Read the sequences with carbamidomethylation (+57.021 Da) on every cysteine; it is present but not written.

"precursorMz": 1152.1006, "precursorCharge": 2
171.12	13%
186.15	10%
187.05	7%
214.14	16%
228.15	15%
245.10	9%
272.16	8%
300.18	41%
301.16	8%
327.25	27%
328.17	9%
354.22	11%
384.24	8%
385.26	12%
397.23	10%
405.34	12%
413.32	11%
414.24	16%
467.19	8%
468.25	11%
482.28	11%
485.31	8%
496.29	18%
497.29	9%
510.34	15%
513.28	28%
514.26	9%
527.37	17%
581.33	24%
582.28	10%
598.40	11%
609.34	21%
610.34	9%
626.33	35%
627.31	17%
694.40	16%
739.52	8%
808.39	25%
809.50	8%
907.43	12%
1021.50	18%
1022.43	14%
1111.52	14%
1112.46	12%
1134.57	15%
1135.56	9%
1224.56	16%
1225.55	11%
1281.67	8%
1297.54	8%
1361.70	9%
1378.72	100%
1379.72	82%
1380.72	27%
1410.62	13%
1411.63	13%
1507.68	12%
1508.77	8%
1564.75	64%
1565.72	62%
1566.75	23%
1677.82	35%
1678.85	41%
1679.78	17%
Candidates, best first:
1. LGEINVIGEPFLNVNCEHIK[Label:13C(6)15N(2)] (99%)
Precursor mass error: -0.2 ppm; Bonds covered: 15 of 19; Organism: Homo sapiens; Precursor neutral mass: 2302.187 Da
Labelled peaks: 171.12 b(2), 272.16 a(3), 300.18 b(3), 385.26 a(4), 405.34 y(3), 413.32 b(4), 510.34 b(5)-NH3, 527.37 b(5), 598.40 a(6), 609.34 b(6)-NH3, 610.34 b(6)-NH3 isotope, 626.33 b(6), 627.31 b(6) isotope, 694.40 y(5), 739.52 b(7), 808.39 y(6), 809.50 y(6) isotope, 907.43 y(7), 1021.50 y(8), 1022.43 y(8) isotope, 1134.57 y(9), 1135.56 y(9) isotope, 1281.67 y(10), 1361.70 y(11)-NH3, 1378.72 y(11), 1379.72 y(11) isotope, 1507.68 y(12), 1508.77 y(12) isotope, 1564.75 y(13), 1565.72 y(13) isotope, 1677.82 y(14), 1678.85 y(14) isotope

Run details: This sample is of Homo sapiens origin. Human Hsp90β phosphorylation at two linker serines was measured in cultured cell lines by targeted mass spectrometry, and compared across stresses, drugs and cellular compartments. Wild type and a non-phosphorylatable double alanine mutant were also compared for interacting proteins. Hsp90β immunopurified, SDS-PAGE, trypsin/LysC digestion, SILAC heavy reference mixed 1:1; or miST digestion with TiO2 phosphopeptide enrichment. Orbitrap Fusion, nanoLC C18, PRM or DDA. Measurements were performed with Orbitrap Fusion as the instrument. Fragment m/z values are accurate only to about 0.5.